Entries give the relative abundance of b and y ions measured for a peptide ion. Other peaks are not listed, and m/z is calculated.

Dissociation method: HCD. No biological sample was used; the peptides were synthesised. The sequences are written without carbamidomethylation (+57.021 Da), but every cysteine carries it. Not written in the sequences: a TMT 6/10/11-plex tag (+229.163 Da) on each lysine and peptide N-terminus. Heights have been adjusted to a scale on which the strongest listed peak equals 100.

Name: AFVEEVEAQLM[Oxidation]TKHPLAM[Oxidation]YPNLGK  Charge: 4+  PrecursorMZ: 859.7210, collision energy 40
[301.207, 20] (b1)
[376.276, 32] (y1)
[379.242, 9] (y5^2+)
[433.297, 68] (y2)
[448.276, 22] (b2)
[546.381, 32] (y3)
[547.344, 29] (b3)
[660.424, 27] (y4)
[676.387, 39] (b4)
[757.477, 100] (y5)
[805.429, 80] (b5)
[904.498, 37] (b6)
[920.540, 19] (y6)
[976.034, 4] (b13^2+)
[1033.540, 36] (b7)
[1044.564, 5] (b14^2+)
[1067.576, 3] (y7)
[1102.620, 3] (y15^2+)
[1104.578, 20] (b8)
[1138.613, 4] (y8)
[1232.636, 12] (b9)
[1345.720, 4] (b10)

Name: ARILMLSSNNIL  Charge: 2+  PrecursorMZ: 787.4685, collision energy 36
[245.186, 3] (y2)
[301.207, 2] (b1)
[457.308, 2] (b2)
[464.304, 6] (b6^2+)
[507.820, 4] (b7^2+)
[551.336, 12] (b8^2+)
[608.358, 48] (b9^2+)
[665.379, 100] (b10^2+)
[683.477, 4] (b4)
[721.921, 10] (b11^2+)
[814.517, 3] (b5)
[927.601, 5] (b6)
[1014.633, 2] (b7)
[1101.665, 2] (b8)
[1215.708, 6] (b9)
[1329.751, 8] (b10)

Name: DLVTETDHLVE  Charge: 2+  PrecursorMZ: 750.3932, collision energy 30
[247.129, 1] (y2)
[345.197, 3] (b1)
[458.281, 3] (b2)
[497.272, 3] (y4)
[570.790, 100] (b8^2+)
[627.332, 44] (b9^2+)
[658.397, 3] (b4)
[676.867, 21] (b10^2+)
[787.440, 4] (b5)
[888.488, 2] (b6)
[1003.515, 27] (b7)
[1140.573, 2] (b8)

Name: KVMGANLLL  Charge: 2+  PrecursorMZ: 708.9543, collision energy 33
[245.186, 5] (y2)
[437.783, 2] (b4^2+)
[473.301, 6] (b5^2+)
[530.323, 78] (b6^2+)
[586.865, 100] (b7^2+)
[643.407, 44] (b8^2+)
[686.497, 1] (b2)
[945.596, 1] (b5)
[1059.639, 4] (b6)
[1172.723, 2] (b7)